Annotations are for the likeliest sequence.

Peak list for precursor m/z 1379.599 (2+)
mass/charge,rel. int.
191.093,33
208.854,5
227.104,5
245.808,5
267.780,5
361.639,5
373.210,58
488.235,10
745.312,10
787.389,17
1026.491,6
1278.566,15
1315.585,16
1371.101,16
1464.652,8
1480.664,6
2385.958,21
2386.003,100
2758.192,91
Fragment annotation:
373.21 y(3)
488.24 y(4)
787.39 y(7)
745.31 b(7)
1026.49 b(10)
1278.57 b(12)
2386.00 b(22)
1371.10 parent-17^2
2758.19 parent
227.10 internal-PE
Leading candidate: KPAC(+57.02)GAC(+57.02)PIAHDC(+57.02)PSYGEGELDPEK
Reliability: 90%
Mods: carbamidomethylation on C4, carbamidomethylation on C7 and carbamidomethylation on C13 | Molecular formula: C115H176N32O41S3 | Calculated monoisotopic mass: 2757.1833 Da | Share of listed intensity explained: 76% | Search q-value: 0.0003 | Measured neutral mass: 2757.183 Da | Stretches of unproven order: K1-C7, P8-A10, H11-D12, C13-E18, G19-L21, P23-K25

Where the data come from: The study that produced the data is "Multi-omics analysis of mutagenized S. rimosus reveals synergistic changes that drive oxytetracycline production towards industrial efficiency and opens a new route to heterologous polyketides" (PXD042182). The sample material stems from Streptomyces rimosus subsp. rimosus. Multi-omics comparison of wild-type Streptomyces rimosus with a classical-mutagenesis oxytetracycline hyperproducer, and a derivative in which the oxytetracycline cluster was deleted, grown in mannitol minimal medium. Label-free proteomes were taken during the oxytetracycline production phase (24 h) in biological triplicates. The runs here are MaxQuant peak-list partitions that each contain spectra from all samples. Conditions of this sample: material: cells. The protease here was trypsin. The data come from Q Exactive HF. Processing: isotope clusters collapsed and converted to charge 1; other peaks left as measured.